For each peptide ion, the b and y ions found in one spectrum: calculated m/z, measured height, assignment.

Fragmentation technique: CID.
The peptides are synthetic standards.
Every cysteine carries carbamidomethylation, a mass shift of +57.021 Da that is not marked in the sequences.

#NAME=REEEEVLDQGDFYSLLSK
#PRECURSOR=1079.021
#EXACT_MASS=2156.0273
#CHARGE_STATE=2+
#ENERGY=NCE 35
347.229: 42 "y3";
415.194: 46 "b3";
460.313: 29 "y4";
544.236: 68 "b4";
547.345: 88 "y5";
579.295: 3 "y10++";
593.273: 7 "b10++";
636.809: 12 "y11++";
650.786: 23 "b11++";
673.279: 129 "b5";
710.408: 83 "y6";
724.320: 39 "b12++";
772.347: 169 "b6";
805.852: 20 "b13++";
807.406: 9 "y14++";
849.368: 51 "b14++";
857.477: 302 "y7";
871.928: 9 "y15++";
885.431: 235 "b7";
905.910: 24 "b15++";
936.449: 17 "y16++";
962.452: 28 "b16++";
972.504: 64 "y8";
1000.458: 999 "b8";
1005.968: 20 "b17++";
1029.525: 143 "y9";
1128.517: 131 "b9";
1157.584: 374 "y10";
1185.538: 43 "b10";
1272.611: 87 "y11";
1300.565: 422 "b11";
1385.695: 69 "y12";
1447.634: 153 "b12";
1484.763: 49 "y13";
1610.697: 144 "b13";
1613.806: 25 "y14";
1697.729: 42 "b14";
1742.848: 21 "y15";
1810.813: 85 "b15";
1871.891: 8 "y16";
1923.897: 84 "b16"
END

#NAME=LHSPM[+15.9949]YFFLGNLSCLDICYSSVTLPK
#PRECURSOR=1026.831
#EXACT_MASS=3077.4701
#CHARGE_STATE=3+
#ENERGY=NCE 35
338.182: 14 "b3";
357.250: 84 "y3";
366.219: 8 "y7++";
373.171: 5 "b6++";
435.235: 7 "b4";
458.297: 166 "y4";
520.239: 10 "b8++";
527.766: 17 "y9++";
557.366: 61 "y5";
576.781: 23 "b9++";
582.270: 25 "b5";
584.308: 21 "y10++";
605.292: 17 "b10++";
641.821: 8 "y11++";
644.398: 166 "y6";
662.313: 73 "b11++";
698.363: 26 "y12++";
718.855: 181 "b12++";
731.430: 317 "y7";
745.334: 57 "b6";
762.371: 77 "b13++";
778.378: 81 "y13++";
821.894: 54 "y14++";
842.387: 159 "b14++";
878.436: 59 "y15++";
892.402: 158 "b7";
894.493: 419 "y8";
898.929: 309 "b15++";
935.458: 51 "y16++";
956.442: 699 "b16++";
963.969: 132 "y17++";
1012.984: 395 "b17++";
1020.511: 1 "y18++";
1039.471: 135 "b8";
1054.524: 999 "y9";
1092.999: 260 "b18++";
1094.045: 257 "y19++";
1152.555: 262 "b9";
1167.579: 425 "y20++";
1167.608: 425 "y10";
1209.576: 176 "b10";
1249.111: 21 "y21++";
1282.635: 595 "y11";
1311.097: 294 "b22++";
1322.628: 11 "y22++";
1323.619: 99 "b11";
1371.155: 23 "y23++";
1395.719: 257 "y12";
1436.703: 132 "b12";
1483.200: 7 "y25++";
1523.735: 50 "b13";
1555.750: 156 "y13";
1642.781: 212 "y14";
1683.766: 34 "b14";
1755.866: 14 "y15";
1796.850: 26 "b15";
1869.908: 5 "y16";
1911.877: 20 "b16";
1926.930: 21 "y17"
END

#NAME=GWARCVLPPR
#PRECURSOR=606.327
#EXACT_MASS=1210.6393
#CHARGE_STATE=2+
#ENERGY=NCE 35
175.119: 54 "y1";
244.108: 94 "b2";
272.172: 51 "y2";
291.192: 14 "y5++";
315.145: 31 "b3";
316.142: 8 "b5++";
365.676: 20 "b6++";
369.224: 591 "y3";
371.207: 20 "y6++";
422.218: 31 "b7++";
449.258: 51 "y7++";
470.745: 37 "b8++";
471.246: 118 "b4";
482.309: 182 "y4";
484.777: 99 "y8++";
519.271: 72 "b9++";
581.377: 132 "y5";
631.277: 37 "b5";
730.345: 98 "b6";
741.408: 331 "y6";
843.429: 999 "b7";
897.509: 10 "y7";
940.482: 54 "b8";
968.546: 30 "y8";
1037.535: 100 "b9"
END

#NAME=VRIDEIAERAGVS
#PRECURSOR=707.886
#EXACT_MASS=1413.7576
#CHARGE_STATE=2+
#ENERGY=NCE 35
205.118: 2 "y2";
256.177: 89 "b2";
262.140: 6 "y3";
333.177: 6 "y4";
345.182: 7 "y7++";
363.711: 3 "b6++";
369.261: 59 "b3";
399.229: 9 "b7++";
401.725: 15 "y8++";
463.751: 16 "b8++";
466.246: 12 "y9++";
484.288: 878 "b4";
489.278: 291 "y5";
541.801: 350 "b9++";
577.320: 66 "b10++";
580.301: 20 "y11++";
605.831: 295 "b11++";
613.330: 312 "b5";
618.321: 103 "y6";
655.365: 717 "b12++";
658.352: 50 "y12++";
689.358: 411 "y7";
726.414: 125 "b6";
797.452: 148 "b7";
802.442: 418 "y8";
926.494: 333 "b8";
931.484: 999 "y9";
1046.511: 193 "y10";
1082.595: 13 "b9";
1153.632: 5 "b10";
1159.595: 297 "y11";
1210.654: 16 "b11";
1309.722: 4 "b12"
END

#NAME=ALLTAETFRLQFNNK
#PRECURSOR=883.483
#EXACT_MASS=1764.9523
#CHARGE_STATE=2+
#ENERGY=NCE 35
261.156: 69 "y2";
298.213: 31 "b3";
375.199: 103 "y3";
399.260: 88 "b4";
460.259: 38 "y7++";
470.297: 98 "b5";
502.282: 45 "b9++";
522.267: 409 "y4";
584.317: 147 "y9++";
599.340: 112 "b6";
648.838: 63 "y10++";
650.326: 171 "y5";
684.357: 277 "y11++";
696.388: 116 "b12++";
700.388: 96 "b7";
734.881: 449 "y12++";
753.409: 172 "b13++";
763.410: 341 "y6";
791.423: 780 "y13++";
810.431: 285 "b14++";
847.456: 725 "b8";
847.965: 725 "y14++";
919.511: 306 "y7";
1003.557: 590 "b9";
1066.579: 379 "y8";
1116.641: 481 "b10";
1167.627: 391 "y9";
1244.700: 999 "b11";
1296.670: 342 "y10";
1367.707: 282 "y11";
1391.768: 479 "b12";
1468.754: 167 "y12";
1505.811: 352 "b13";
1581.838: 29 "y13";
1619.854: 137 "b14"
END

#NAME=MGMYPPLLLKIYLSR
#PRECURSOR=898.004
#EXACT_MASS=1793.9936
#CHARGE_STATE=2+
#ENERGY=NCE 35
262.151: 1 "y2";
320.110: 82 "b3";
375.235: 16 "y3";
483.173: 15 "b4";
503.326: 4 "y8++";
538.298: 62 "y4";
580.226: 27 "b5";
608.395: 56 "y10++";
629.359: 3 "b11++";
651.382: 62 "y5";
656.921: 999 "y11++";
677.279: 8 "b6";
738.453: 155 "y12++";
767.432: 22 "b13++";
779.477: 91 "y6";
790.363: 34 "b7";
803.973: 26 "y13++";
810.948: 17 "b14++";
832.484: 54 "y14++";
892.561: 66 "y7";
903.447: 8 "b8";
1005.646: 62 "y8";
1016.531: 18 "b9";
1118.730: 21 "y9";
1144.626: 13 "b10";
1215.782: 196 "y10";
1257.710: 26 "b11";
1312.835: 488 "y11";
1420.773: 6 "b12";
1475.898: 15 "y12";
1533.857: 3 "b13";
1606.939: 2 "y13";
1620.889: 7 "b14";
1663.960: 5 "y14"
END

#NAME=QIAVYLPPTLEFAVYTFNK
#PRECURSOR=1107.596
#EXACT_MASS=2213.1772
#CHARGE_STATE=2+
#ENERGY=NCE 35
313.187: 2 "b3";
408.224: 14 "y3";
412.255: 11 "b4";
509.272: 20 "y4";
575.319: 33 "b5";
616.322: 10 "y10++";
672.335: 36 "y5";
688.403: 130 "b6";
715.372: 29 "y12++";
763.898: 78 "y13++";
771.404: 31 "y6";
785.456: 23 "b7";
820.440: 32 "y14++";
842.441: 12 "y7";
882.508: 11 "b8";
951.506: 23 "y16++";
983.556: 10 "b9";
989.509: 34 "y8";
1043.567: 211 "y18++";
1096.640: 12 "b10";
1118.552: 19 "y9";
1225.683: 9 "b11";
1231.636: 15 "y10";
1332.683: 5 "y11";
1372.751: 5 "b12";
1429.736: 31 "y12";
1443.788: 7 "b13";
1526.789: 999 "y13";
1542.857: 40 "b14";
1639.873: 104 "y14";
1705.920: 14 "b15";
1802.936: 46 "y15";
1806.968: 13 "b16";
1902.005: 7 "y16";
1973.042: 14 "y17"
END

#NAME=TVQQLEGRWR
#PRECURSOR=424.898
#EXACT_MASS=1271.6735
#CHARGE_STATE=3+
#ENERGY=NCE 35
175.119: 2 "y1";
181.103: 1 "y2++";
201.123: 75 "b2";
259.153: 1 "y3++";
287.664: 23 "y4++";
329.182: 7 "b3";
352.185: 42 "y5++";
361.198: 1 "y2";
408.727: 18 "y6++";
456.749: 1 "b8++";
457.241: 2 "b4";
472.757: 51 "y7++";
517.299: 1 "y3";
536.786: 999 "y8++";
549.788: 1 "b9++";
570.325: 2 "b5";
574.321: 1 "y4";
586.320: 20 "y9++";
699.367: 3 "b6";
703.363: 1 "y5";
816.448: 1 "y6"
END

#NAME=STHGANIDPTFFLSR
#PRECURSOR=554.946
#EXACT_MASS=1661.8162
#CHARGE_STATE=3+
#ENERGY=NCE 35
175.119: 21 "y1";
189.087: 3 "b2";
192.087: 2 "b4++";
227.606: 7 "b5++";
262.151: 67 "y2";
326.146: 19 "b3";
335.190: 68 "y5++";
341.169: 30 "b7++";
375.235: 85 "y3";
383.167: 18 "b4";
385.713: 8 "y6++";
398.683: 999 "b8++";
434.240: 990 "y7++";
447.209: 59 "b9++";
454.204: 40 "b5";
491.753: 200 "y8++";
497.733: 249 "b10++";
522.303: 330 "y4";
548.295: 50 "y9++";
568.247: 53 "b6";
571.267: 187 "b11++";
605.317: 2 "y10++";
644.801: 71 "b12++";
669.346: 188 "y12++";
669.372: 188 "y5";
681.331: 136 "b7";
744.859: 88 "b14++";
770.420: 46 "y6";
796.358: 618 "b8";
867.472: 489 "y7";
893.411: 2 "b9";
982.499: 44 "y8";
994.459: 43 "b10";
1095.583: 7 "y9"
END

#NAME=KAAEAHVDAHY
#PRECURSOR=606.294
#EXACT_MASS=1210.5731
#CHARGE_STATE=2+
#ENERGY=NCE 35
182.081: 18 "y1";
200.139: 10 "b2";
236.132: 5 "b5++";
271.176: 21 "b3";
304.661: 2 "b6++";
319.140: 128 "y2";
354.195: 9 "b7++";
371.169: 16 "y6++";
390.177: 382 "y3";
400.219: 66 "b4";
406.688: 20 "y7++";
411.709: 12 "b8++";
447.227: 17 "b9++";
471.209: 73 "y8++";
471.256: 73 "b5";
505.204: 133 "y4";
506.728: 301 "y9++";
515.757: 999 "b10++";
542.246: 283 "y10++";
608.315: 1 "b6";
707.383: 129 "b7";
741.331: 156 "y6";
812.369: 171 "y7";
822.410: 633 "b8";
893.448: 235 "b9";
941.411: 49 "y8";
1012.448: 101 "y9";
1030.506: 15 "b10";
1083.485: 122 "y10"
END

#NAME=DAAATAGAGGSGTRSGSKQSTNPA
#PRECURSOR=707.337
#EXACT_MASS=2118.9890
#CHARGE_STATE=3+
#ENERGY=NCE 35
258.108: 21 "b3";
301.151: 18 "y3";
329.146: 23 "b4";
373.196: 1 "y7++";
402.198: 7 "y4";
430.193: 26 "b5";
445.222: 3 "y9++";
489.230: 3 "y5";
501.230: 53 "b6";
558.252: 15 "b7";
566.789: 7 "y11++";
572.771: 28 "b14++";
617.289: 19 "y6";
617.313: 19 "y12++";
629.289: 46 "b8";
644.797: 9 "b16++";
645.823: 73 "y13++";
686.310: 51 "b9";
688.313: 10 "b17++";
689.339: 74 "y14++";
717.850: 72 "y15++";
743.332: 9 "b10";
745.384: 10 "y7";
746.361: 205 "y16++";
752.361: 13 "b18++";
781.880: 71 "y17++";
810.390: 500 "y18++";
816.390: 14 "b19++";
830.364: 16 "b11";
832.416: 11 "y8";
845.909: 214 "y19++";
859.906: 25 "b20++";
887.385: 40 "b12";
889.437: 12 "y9";
896.433: 302 "y20++";
910.430: 68 "b21++";
931.951: 105 "y21++";
967.452: 999 "b22++";
967.470: 999 "y22++";
976.469: 16 "y10";
988.433: 7 "b13";
1002.988: 3 "y23++";
1015.978: 5 "b23++";
1132.571: 1 "y11";
1144.534: 3 "b14";
1231.566: 3 "b15";
1288.588: 2 "b16";
1375.620: 1 "b17"
END

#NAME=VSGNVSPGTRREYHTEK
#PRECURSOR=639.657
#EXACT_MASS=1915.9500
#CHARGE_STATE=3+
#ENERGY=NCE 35
187.108: 12 "b2";
244.129: 2 "b3";
276.155: 7 "y2";
339.166: 1 "y5++";
358.172: 34 "b4";
377.203: 13 "y3";
457.241: 20 "b5";
478.251: 1 "b10++";
481.738: 6 "y7++";
514.262: 12 "y4";
544.273: 6 "b6";
556.302: 18 "b11++";
559.789: 7 "y8++";
610.313: 16 "y9++";
620.823: 50 "b12++";
641.325: 1 "b7";
677.325: 14 "y5";
687.350: 62 "y11++";
702.355: 17 "b13++";
730.866: 333 "y12++";
770.884: 143 "b14++";
780.400: 128 "y13++";
799.394: 41 "b9";
806.368: 8 "y6";
837.421: 129 "y14++";
865.932: 967 "y15++";
885.930: 511 "b16++";
909.448: 999 "y16++";
955.496: 1 "b10";
962.469: 1 "y7";
1111.597: 1 "b11"
END

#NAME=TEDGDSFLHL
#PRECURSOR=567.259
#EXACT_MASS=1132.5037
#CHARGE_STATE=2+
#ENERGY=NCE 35
231.098: 292 "b2";
269.161: 53 "y2";
346.124: 92 "b3";
366.190: 1 "y6++";
382.245: 42 "y3";
394.701: 1 "y7++";
403.146: 11 "b4";
452.214: 7 "y8++";
501.712: 131 "b9++";
516.735: 22 "y9++";
518.173: 85 "b5";
529.313: 66 "y4";
605.205: 18 "b6";
616.345: 149 "y5";
731.372: 50 "y6";
752.273: 19 "b7";
788.394: 175 "y7";
865.357: 24 "b8";
903.421: 999 "y8";
1002.416: 8 "b9";
1032.463: 9 "y9"
END

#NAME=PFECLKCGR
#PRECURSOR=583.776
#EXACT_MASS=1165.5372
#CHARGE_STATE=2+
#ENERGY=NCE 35
175.119: 36 "y1";
232.140: 56 "y2";
245.128: 242 "b2";
317.179: 12 "y5++";
374.171: 228 "b3";
388.194: 9 "b6++";
392.171: 664 "y3";
397.194: 74 "y6++";
461.715: 271 "y7++";
468.209: 58 "b7++";
496.720: 38 "b8++";
520.266: 477 "y4";
534.202: 210 "b4";
535.250: 999 "y8++";
633.350: 213 "y5";
647.286: 191 "b5";
775.381: 168 "b6";
793.381: 635 "y6";
922.423: 655 "y7";
935.411: 15 "b7";
992.433: 54 "b8";
1069.492: 111 "y8"
END